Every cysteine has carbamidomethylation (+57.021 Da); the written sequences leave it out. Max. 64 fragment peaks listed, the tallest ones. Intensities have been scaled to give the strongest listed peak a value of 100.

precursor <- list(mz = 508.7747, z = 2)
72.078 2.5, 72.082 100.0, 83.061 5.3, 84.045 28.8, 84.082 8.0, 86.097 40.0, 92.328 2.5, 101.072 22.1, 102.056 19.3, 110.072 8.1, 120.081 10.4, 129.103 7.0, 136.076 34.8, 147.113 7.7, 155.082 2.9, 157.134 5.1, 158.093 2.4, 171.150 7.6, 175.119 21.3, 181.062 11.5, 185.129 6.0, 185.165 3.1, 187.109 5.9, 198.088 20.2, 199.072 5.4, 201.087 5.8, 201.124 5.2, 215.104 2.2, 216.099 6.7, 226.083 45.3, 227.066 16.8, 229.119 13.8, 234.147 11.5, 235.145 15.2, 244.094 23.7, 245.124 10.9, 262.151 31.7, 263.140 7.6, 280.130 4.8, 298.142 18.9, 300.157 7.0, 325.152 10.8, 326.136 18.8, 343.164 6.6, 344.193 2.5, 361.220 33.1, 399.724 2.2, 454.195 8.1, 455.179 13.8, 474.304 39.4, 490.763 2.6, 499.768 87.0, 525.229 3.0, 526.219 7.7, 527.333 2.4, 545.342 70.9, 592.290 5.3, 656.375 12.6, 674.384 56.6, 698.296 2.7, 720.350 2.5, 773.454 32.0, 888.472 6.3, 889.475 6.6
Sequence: QDVEALVSR - almost certain
PTMs: none; Intensity explained: 80%; Neutral mass: 1015.535 Da
Fragment annotation:
72.082,imm V
84.045,imm E-H2O
86.097,imm L/I
101.072,a1
102.056,imm E
157.134,AL-CO internal
158.093,y1-NH3
175.119,y1
185.129,AL internal
187.109,VS internal
201.087,EA internal
201.124,VE-CO internal
215.104,DV internal
216.099,a2
226.083,b2-H2O
227.066,b2-NH3
229.119,VE internal
244.094,b2
245.124,y2-NH3
262.151,y2
300.157,VEA internal
325.152,b3-H2O
326.136,b3-NH3
343.164,b3
344.193,y3-NH3
361.220,y3
454.195,b4-H2O
455.179,b4-NH3
474.304,y4
499.768,parent-H2O²⁺
525.229,b5-H2O
526.219,b5-NH3
527.333,y5-H2O
545.342,y5
656.375,y6-H2O
674.384,y6
773.454,y7
888.472,y8
889.475,y8+i

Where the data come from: Sample source (organism): Mus musculus. Ten commonly used mouse syngeneic tumor models were characterised by proteomics, alongside genomics and transcriptomics, to compare them with human tumors for immuno-oncology model selection. Cells grown in vitro and tumors grown in immunocompetent strain-matched mice were split into membrane-enriched and soluble fractions. These runs are membrane fractions, one per model. The sample: strain: EL4; tumor type: T cell lymphoma; extract: membrane-enriched fraction. The protease used was trypsin. Peptides were fragmented with HCD and the spectra were recorded on Q Exactive.